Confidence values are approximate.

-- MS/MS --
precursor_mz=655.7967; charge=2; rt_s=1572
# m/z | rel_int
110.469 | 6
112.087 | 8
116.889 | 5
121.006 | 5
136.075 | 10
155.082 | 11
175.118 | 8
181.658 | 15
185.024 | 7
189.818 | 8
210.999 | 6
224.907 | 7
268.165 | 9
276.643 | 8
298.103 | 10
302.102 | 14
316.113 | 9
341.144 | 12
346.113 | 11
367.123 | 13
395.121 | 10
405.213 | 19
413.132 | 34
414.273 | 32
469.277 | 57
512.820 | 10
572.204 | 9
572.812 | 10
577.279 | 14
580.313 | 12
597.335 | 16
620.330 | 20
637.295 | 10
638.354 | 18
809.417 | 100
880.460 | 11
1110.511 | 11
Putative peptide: EADDAPDQPPQK (prob. 0.99)
PTMs: none; Chemical formula: C54H83N15O23; Source protein: Mycocerosic acid synthase-like polyketide synthase (pks5, O53901); Protein positions: 1023-1034; Protein's organism: Mycobacterium tuberculosis; Neutral mass: 1309.579 Da
Fragment ions:
298.103: b3-H2O
302.102: internal-ADD
316.113: b3
341.144: internal-PDQ
405.213: y7(2+)
413.132: b4-H2O
469.277: y4
580.313: y5-NH3
597.335: y5
809.417: y7
880.460: y8
1110.511: y10

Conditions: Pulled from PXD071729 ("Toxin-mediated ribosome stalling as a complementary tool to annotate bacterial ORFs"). This one is from Mycobacterium tuberculosis H37Rv. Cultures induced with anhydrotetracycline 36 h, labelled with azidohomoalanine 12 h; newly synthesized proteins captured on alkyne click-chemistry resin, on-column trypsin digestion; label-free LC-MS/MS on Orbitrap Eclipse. Digestion protease: trypsin. What were the spectra measured on? Orbitrap Eclipse.